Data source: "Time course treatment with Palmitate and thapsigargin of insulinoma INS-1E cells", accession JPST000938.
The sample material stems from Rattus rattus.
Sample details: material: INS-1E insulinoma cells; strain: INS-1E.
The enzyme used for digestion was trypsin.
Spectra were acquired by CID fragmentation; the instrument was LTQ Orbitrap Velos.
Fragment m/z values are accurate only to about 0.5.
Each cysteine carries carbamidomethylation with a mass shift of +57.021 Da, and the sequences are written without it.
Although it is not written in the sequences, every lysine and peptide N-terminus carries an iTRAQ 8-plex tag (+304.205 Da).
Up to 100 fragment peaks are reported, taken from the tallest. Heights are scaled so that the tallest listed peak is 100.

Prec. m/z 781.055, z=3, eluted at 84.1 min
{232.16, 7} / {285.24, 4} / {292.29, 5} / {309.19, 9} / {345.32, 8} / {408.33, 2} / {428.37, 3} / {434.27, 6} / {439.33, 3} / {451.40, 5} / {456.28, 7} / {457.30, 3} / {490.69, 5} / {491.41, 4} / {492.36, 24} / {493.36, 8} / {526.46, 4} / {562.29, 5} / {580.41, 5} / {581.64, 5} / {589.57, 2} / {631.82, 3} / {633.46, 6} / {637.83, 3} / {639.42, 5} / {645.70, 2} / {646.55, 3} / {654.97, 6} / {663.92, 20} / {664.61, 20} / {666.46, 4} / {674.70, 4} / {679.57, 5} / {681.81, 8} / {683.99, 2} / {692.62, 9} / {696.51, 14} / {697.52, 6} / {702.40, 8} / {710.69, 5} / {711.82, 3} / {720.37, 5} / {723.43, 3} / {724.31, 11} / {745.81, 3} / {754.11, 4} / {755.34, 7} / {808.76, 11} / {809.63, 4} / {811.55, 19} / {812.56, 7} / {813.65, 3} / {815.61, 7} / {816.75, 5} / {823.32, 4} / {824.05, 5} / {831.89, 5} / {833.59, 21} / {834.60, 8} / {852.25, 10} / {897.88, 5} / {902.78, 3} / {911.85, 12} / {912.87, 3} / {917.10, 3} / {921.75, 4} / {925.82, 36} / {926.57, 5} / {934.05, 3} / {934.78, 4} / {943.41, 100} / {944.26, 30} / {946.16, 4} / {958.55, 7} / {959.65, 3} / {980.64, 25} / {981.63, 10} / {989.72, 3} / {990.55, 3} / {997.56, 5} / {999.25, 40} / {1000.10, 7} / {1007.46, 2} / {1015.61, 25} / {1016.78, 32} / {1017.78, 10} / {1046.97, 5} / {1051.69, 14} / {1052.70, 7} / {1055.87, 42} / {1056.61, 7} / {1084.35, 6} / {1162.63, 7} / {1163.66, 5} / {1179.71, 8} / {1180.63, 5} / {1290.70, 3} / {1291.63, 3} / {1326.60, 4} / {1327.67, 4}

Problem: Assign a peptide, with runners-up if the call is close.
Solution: EQASLFAQM[Oxidation]GFDGFFLGR (confidence 0.99)

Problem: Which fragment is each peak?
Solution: 232.16: y2, 345.32: y3, 434.27: b1, 492.36: y4, 493.36: y4 M+1, 633.46: b3, 639.42: y5, 663.92: b9++, 681.81: y12++, 692.62: b10++, 696.51: y6, 697.52: y6 M+1, 702.40: b4-H2O, 811.55: y7, 812.56: y7 M+1, 815.61: b5-H2O, 833.59: b5, 834.60: b5 M+1, 852.25: b13++, 925.82: b14++, 958.55: y8, 959.65: y8 M+1, 980.64: b6, 981.63: b6 M+1, 999.25: b15++, 1015.61: y9, 1051.69: b7, 1052.70: b7 M+1, 1055.87: b16++, 1162.63: y10, 1163.66: y10 M+1, 1179.71: b8, 1180.63: b8 M+1, 1290.70: y11

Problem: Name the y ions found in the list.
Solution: y2, y3, y4, y5, y6, y7, y8, y9, y10, y11 and y12.

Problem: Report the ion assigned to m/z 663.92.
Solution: m/z 663.92 corresponds to b9++, i.e. the first 9 residues (EQASLFAQM), charge 2+.

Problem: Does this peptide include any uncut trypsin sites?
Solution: No, none.

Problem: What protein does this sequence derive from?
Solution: Alpha-mannosidase (Man2b1, F7FG85, Rattus norvegicus), residues 214 to 231.